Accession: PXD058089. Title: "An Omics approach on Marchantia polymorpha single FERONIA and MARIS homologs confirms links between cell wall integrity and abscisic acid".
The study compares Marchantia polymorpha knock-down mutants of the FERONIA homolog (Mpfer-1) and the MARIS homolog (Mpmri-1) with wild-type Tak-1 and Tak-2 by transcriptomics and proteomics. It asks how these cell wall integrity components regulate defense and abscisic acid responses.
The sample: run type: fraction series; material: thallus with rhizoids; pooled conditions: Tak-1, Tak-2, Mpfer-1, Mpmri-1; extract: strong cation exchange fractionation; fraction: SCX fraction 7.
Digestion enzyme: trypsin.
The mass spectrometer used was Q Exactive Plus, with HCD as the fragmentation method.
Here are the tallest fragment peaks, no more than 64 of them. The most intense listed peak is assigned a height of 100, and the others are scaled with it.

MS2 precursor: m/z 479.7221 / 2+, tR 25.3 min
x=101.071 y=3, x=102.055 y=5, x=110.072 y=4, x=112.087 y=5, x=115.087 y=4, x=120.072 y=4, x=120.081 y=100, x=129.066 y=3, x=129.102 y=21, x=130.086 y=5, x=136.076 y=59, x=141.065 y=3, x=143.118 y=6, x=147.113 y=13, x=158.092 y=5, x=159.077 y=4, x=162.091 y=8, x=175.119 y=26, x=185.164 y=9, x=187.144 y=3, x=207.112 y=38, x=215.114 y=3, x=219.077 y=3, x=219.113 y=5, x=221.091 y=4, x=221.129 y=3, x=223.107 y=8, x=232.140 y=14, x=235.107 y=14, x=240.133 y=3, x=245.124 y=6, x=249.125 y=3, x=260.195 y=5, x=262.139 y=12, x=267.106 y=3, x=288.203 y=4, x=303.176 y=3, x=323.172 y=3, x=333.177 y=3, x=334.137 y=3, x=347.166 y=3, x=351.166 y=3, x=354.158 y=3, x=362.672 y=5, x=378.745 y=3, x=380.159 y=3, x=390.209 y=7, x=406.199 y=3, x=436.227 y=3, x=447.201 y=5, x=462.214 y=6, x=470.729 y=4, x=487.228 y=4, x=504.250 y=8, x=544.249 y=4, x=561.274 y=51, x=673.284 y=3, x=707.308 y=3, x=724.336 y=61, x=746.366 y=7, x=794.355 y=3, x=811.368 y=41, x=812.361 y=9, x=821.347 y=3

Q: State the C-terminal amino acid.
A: Arginine [R].

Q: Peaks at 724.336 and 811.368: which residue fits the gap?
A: Difference 87.032, in line with serine (S) (residue mass 87.032).

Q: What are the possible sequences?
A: FSYGNSGAR [probable]

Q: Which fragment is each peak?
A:
101.071  int GA-CO
112.087  R-NH3 immonium
120.081  F immonium
129.066  int GA
136.076  Y immonium
158.092  y1-NH3
175.119  y1
207.112  a2
221.091  int YG
235.107  b2
303.176  y3
354.158  y7-NH3^2
362.672  y7^2
380.159  b3-H2O
390.209  y4
487.228  y5-NH3
504.250  y5
544.249  y6-NH3
561.274  y6
707.308  y7-NH3
724.336  y7
811.368  y8

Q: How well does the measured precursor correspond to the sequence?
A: Calc. m/z 479.7225, error -0.8 ppm.

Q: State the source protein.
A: Hyaluronan/mRNA-binding protein domain-containing protein (AXG93_402s1140, A0A176WDL4), residues 417 to 425; it is shared, with other genes numbering 1.

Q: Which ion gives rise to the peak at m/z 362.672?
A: Peak m/z 362.672 -> y7^2: the last 7 residues (YGNSGAR), charge 2+.

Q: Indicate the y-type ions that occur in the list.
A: y1, y3, y4, y5, y6, y7 and y8.